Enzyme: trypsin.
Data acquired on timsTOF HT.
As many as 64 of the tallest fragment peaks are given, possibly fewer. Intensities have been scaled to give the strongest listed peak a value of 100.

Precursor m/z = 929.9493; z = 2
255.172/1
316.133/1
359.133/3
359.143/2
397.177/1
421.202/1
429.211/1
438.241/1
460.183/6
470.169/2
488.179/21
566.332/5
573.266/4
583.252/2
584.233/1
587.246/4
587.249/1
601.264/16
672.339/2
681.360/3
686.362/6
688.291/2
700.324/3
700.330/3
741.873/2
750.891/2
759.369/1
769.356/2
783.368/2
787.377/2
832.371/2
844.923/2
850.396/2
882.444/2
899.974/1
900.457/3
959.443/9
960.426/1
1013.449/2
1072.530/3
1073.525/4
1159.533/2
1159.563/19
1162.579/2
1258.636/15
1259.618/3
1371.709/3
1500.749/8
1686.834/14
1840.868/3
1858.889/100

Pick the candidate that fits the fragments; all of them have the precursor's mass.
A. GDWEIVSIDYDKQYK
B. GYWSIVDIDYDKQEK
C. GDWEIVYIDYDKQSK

Option A, GDWEIVSIDYDKQYK. A count of matched b and y ions gives 18 for A, 0 for B and 11 for C.

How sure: 99%
Peak labels: b3+ = 359.133, y3-NH3+ = 421.202, int WEI = 429.211, y3+ = 438.241, a4+ = 460.183, b4-H2O+ = 470.169, b4+ = 488.179, y4+ = 566.332, a5+ = 573.266, b5-H2O+ = 583.252, b5+ = 601.264, a6+ = 672.339, y5+ = 681.360, y11++ = 686.362, b6+ = 700.330, y12-H2O++ = 741.873, y12++ = 750.891, a7+ = 759.369, b7-H2O+ = 769.356, b7+ = 787.377, b8-H2O+ = 882.444, b8+ = 900.457, y7+ = 959.443, y8+ = 1072.530, y8+ isotope = 1073.525, y9+ = 1159.563, y10+ = 1258.636, y11+ = 1371.709, y12+ = 1500.749, y13+ = 1686.834, precursor+ = 1858.889